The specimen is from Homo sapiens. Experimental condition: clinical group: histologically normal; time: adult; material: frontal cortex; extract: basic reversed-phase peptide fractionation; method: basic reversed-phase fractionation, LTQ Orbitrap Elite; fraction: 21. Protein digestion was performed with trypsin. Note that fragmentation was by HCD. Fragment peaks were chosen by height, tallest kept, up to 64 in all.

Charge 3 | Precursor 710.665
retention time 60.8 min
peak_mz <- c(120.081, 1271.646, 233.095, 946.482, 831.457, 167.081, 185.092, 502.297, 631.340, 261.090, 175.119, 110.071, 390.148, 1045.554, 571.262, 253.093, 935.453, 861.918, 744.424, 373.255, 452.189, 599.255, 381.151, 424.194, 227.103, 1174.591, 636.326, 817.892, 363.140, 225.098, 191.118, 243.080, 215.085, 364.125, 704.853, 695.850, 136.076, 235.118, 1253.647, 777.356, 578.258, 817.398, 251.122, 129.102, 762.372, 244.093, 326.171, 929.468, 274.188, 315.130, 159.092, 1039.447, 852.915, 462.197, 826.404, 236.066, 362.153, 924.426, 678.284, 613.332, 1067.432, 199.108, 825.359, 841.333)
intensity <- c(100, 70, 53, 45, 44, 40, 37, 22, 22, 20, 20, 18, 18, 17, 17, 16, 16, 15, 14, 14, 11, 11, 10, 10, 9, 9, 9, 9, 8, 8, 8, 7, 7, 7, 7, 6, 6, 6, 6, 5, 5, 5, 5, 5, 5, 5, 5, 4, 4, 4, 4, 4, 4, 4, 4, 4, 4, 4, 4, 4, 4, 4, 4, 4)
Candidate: EMFAQDHPEVN(+0.98)SLEEVVR - confident, 99%
Modifications: deamidation on N11 | Formula: C91H140N24O33S | Intensity explained: 77% | Source protein: NADP-dependent malic enzyme, mitochondrial (ME3, Q16798) | Residues: 387-404 | Measured neutral mass: 2128.973 Da | Order not fixed by the main ion series: E1-M2
Peak assignments:
| m/z | ion |
|---|---|
| 175.119 | y1 |
| 274.188 | y2 |
| 373.255 | y3 |
| 502.297 | y4 |
| 631.340 | y5 |
| 744.424 | y6 |
| 831.457 | y7 |
| 946.482 | y8 |
| 1045.554 | y9 |
| 1174.591 | y10 |
| 1271.646 | y11 |
| 636.326 | y11++ |
| 704.853 | y12++ |
| 762.372 | y13++ |
| 826.404 | y14++ |
| 861.918 | y15++ |
| 935.453 | y16++ |
| 261.090 | b2 |
| 613.332 | y5-H2O |
| 1253.647 | y11-H2O |
| 695.850 | y12-H2O++ |
| 817.398 | y14-H2O++ |
| 817.892 | y14-NH3++ |
| 852.915 | y15-H2O++ |
| 243.080 | b2-H2O |
| 390.148 | b3-H2O |
| 841.333 | b7-H2O |
| 1067.432 | b9-H2O |
| 233.095 | a2 |
| 199.108 | internal-PE-CO |
| 225.098 | internal-DH-CO |
| 227.103 | internal-PE |
| 235.118 | internal-HP |
| 244.093 | internal-QD |
| 253.093 | internal-DH |
| 315.130 | internal-AQD |
| 326.171 | internal-PEV |
| 381.151 | internal-QDH |
| 452.189 | internal-AQDH |
| 462.197 | internal-FAQD |
| 110.071 | immonium H |
| 120.081 | immonium F |